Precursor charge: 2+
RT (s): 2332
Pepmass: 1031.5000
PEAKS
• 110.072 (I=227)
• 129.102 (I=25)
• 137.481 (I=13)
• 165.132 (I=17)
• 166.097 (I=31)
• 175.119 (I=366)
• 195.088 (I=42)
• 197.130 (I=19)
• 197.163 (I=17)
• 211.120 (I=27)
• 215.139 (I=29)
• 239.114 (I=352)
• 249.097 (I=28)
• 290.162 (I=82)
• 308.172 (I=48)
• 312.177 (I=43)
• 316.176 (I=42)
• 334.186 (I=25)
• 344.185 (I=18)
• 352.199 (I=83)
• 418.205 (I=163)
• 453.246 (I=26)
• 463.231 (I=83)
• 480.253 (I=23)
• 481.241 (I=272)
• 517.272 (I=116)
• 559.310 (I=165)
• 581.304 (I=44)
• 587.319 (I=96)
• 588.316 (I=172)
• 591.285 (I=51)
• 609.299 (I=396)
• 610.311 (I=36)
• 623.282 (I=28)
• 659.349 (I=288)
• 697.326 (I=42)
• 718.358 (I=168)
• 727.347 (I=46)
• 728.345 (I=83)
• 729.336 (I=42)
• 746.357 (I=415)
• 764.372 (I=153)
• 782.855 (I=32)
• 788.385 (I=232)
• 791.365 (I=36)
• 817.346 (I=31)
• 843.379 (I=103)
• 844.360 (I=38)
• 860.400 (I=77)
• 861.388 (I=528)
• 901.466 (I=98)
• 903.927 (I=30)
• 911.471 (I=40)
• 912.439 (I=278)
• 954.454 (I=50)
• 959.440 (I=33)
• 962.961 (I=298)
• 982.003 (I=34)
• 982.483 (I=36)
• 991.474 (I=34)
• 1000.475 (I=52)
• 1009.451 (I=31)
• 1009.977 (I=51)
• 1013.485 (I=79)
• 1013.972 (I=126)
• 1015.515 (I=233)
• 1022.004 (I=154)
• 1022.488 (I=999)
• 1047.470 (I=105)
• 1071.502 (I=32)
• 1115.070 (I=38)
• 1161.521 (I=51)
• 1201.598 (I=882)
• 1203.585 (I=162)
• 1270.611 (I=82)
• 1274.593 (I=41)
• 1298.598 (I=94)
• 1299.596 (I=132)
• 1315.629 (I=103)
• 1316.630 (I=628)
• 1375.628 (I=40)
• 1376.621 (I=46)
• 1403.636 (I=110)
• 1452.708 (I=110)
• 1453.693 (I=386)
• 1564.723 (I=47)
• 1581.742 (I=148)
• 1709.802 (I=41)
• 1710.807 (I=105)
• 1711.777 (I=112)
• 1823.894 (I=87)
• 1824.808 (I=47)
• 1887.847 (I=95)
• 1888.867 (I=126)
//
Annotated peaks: 175.119 [y1+ +R], 418.205 [y3+ +QD], 517.272 [y4+ +V], 588.316 [y5+ +A], 659.349 [y6+ +A], 788.385 [y7+ +E], 901.466 [y8+ +I], 1015.515 [y9+ +N], 1201.598 [y10+ +W], 1316.630 [y11+ +N(deam)], 1453.693 [y12+ +H], 727.347 [y12++], 1581.742 [y13+ +Q], 791.365 [y13++], 1710.807 [y14+ +E], 1823.894 [y15+ +L], 912.439 [y15++], 962.961 [y16++ +T], 239.114 [b2+ +HT], 352.199 [b3+ +L], 481.241 [b4+ +E], 609.299 [b5+ +Q], 746.357 [b6+ +H], 861.388 [b7+ +N(deam)], 1047.470 [b8+ +W], 1161.521 [b9+ +N], 1274.593 [b10+ +I], 1403.636 [b11+ +E], 1887.847 [b16+], 1298.598 [y11-H2O+], 1299.596 [y11-NH3+], 1564.723 [y13-NH3+], 782.855 [y13-NH3++], 903.927 [y15-NH3++], 954.454 [y16-NH3++], 334.186 [b3-H2O+], 463.231 [b4-H2O+], 591.285 [b5-H2O+], 728.345 [b6-H2O+], 729.336 [b6-NH3+], 843.379 [b7-H2O+], 844.360 [b7-NH3+], 211.120 [a2+], 453.246 [a4+], 581.304 [a5+], 1022.488 [precursor-H2O++], 197.130 [int(TL-H2O)], 215.139 [int(TL)], 110.072 [imm(H)]
Peptide: HTLEQHN(deam)WNIEAAVQDR
Certainty: 90%
Lower-ranked matches: none close
Mods: deamidation on N7
Elemental formula: C88H132N28O30
Calculated monoisotopic mass: 2060.9664 Da
Precursor error: +9.2 ppm
Intensity explained: 76%
From protein: FAS-associated factor 2 (FAF2, Q96CS3)
Precursor neutral mass: 2060.985 Da
Residues the ladder does not order: Q15-D16

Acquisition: Species of origin: Homo sapiens. Proteins were proteolysed with trypsin. The fragments were produced by HCD.